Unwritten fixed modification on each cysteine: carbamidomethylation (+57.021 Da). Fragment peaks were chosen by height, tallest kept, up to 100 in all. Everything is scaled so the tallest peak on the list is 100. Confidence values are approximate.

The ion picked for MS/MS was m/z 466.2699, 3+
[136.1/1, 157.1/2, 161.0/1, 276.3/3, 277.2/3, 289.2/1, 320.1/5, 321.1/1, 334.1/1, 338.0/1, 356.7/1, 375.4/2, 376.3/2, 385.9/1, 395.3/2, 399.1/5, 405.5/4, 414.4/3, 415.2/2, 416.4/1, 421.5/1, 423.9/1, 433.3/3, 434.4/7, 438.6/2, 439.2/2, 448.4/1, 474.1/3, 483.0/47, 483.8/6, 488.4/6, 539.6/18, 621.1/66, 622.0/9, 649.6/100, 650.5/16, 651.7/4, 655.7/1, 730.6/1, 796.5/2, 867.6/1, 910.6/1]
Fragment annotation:
649.6: y11++
621.1: y10++
483.0: y8++
539.6: y9++
434.4: y7++
488.4: y4
320.1: b3
276.3: y2
433.3: b4
414.4: y10+++
474.1: y8-H2O++
796.5: b7
867.6: y7
Proposed sequence: VGYLPHEIIVTR
Estimated confidence: secure
Close rivals: n/a
Elemental formula: C65H105N17O17; Theoretical neutral mass: 1395.7874 Da; Precursor error: +0.3 ppm; Bond coverage: 8 of 11; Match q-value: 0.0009; Protein match: Leucine-binding protein domain-containing protein (ACA1_109120, L8GCL7); Taxon: Acanthamoeba castellanii; Observed mass: 1395.788 Da; Order not fixed by the main ion series: H6-E7, I9-V10, T11-R12

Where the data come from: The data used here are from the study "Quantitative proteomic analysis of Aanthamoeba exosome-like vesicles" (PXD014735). Source organism: Acanthamoeba castellanii. Conditions of this sample: strain: ATCC 30010; material: extracellular vesicles from culture supernatant; medium: PYG medium (proteose peptone yeast extract glucose); extract: exosome-like vesicle protein, trypsin digest, desalted. Digestion was done with trypsin. Spectra from LTQ Orbitrap, fragmentation method CID. Low-resolution MS/MS; allow 0.5 m/z on fragment masses.